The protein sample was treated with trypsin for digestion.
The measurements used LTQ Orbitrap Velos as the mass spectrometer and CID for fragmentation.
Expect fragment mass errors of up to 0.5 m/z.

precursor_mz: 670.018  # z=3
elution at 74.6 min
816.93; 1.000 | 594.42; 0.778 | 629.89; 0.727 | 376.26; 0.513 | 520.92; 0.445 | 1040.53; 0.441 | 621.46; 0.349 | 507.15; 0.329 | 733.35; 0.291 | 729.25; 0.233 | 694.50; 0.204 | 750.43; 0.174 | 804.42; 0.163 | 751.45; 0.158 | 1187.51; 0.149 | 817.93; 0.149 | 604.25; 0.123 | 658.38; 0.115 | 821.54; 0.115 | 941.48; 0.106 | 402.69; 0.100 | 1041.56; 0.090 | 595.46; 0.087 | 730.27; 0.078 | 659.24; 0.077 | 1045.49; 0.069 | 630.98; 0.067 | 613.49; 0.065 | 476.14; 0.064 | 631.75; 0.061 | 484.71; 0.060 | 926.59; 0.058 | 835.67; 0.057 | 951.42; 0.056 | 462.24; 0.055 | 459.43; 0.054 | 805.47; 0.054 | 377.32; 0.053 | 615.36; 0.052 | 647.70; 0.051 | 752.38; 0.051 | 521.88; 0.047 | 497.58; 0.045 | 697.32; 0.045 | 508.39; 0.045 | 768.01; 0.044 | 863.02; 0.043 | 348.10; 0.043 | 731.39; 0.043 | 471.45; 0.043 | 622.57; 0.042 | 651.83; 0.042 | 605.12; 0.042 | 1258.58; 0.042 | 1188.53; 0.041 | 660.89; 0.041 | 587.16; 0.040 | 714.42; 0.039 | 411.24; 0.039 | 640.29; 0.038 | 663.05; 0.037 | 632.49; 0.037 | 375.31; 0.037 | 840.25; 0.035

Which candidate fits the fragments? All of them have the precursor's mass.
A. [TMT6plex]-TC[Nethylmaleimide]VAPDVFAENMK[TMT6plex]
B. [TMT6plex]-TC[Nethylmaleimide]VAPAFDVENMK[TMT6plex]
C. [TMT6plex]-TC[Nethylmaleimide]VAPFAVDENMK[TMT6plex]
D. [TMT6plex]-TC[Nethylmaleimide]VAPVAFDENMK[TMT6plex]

A.

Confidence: 99%
Fragment ions: b12++ 816.93, b8++ 594.42, b9++ 629.89, y1 376.26, b7++ 520.92, b7 1040.53, y3 621.46, y2 507.15, y4-NH3 733.35, b4 729.25, b10++ 694.50, y4 750.43, y5-NH3 804.42, b8 1187.51, y3-NH3 604.25, b3 658.38, y5 821.54, b6 941.48, b7 iso1 1041.56, b4 iso1 730.27, y6++ 484.71, y5-NH3 iso1 805.47, y1 iso1 377.32, b6++ 471.45, y3 iso1 622.57, y3-NH3 iso1 605.12, b9 1258.58, b8 iso1 1188.53